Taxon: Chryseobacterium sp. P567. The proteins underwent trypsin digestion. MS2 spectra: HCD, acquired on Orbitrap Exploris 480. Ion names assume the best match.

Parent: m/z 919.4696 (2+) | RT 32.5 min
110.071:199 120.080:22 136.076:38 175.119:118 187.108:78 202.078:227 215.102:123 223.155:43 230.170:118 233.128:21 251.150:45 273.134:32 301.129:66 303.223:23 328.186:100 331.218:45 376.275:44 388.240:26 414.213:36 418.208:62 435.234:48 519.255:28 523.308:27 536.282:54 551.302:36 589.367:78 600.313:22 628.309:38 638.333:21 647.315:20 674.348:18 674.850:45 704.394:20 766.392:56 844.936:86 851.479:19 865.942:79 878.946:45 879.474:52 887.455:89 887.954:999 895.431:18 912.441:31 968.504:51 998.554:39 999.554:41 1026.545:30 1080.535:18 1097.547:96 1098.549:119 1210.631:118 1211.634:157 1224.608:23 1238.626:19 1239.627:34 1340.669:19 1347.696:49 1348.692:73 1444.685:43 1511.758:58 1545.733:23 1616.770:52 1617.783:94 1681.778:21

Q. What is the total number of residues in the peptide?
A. The peptide has 15 residues.

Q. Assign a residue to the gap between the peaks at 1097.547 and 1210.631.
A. The difference is 113.084, which corresponds to leucine or isoleucine (L/I), residue mass 113.084.

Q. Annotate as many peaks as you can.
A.
mz,ion
175.119,y1
589.367,y5
704.394,y6
968.504,y8
1097.547,y9
1210.631,y10
1347.696,y11
674.348,y11²⁺
215.102,b2
328.186,b3
628.309,b5
187.108,a2
600.313,a5
414.213,int. IYH
110.071,imm H
136.076,imm Y
1098.549,y9 iso1
1211.634,y10 iso1
1348.692,y11 iso1

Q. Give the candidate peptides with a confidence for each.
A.
* DVIYHLETYDVTTIR: confident, 99%

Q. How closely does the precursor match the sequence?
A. Against the calculated m/z of 919.4702, the error is -0.6 ppm.

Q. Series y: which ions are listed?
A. y1, y5, y6, y8, y9, y10 and y11.

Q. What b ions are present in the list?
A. b2, b3 and b5.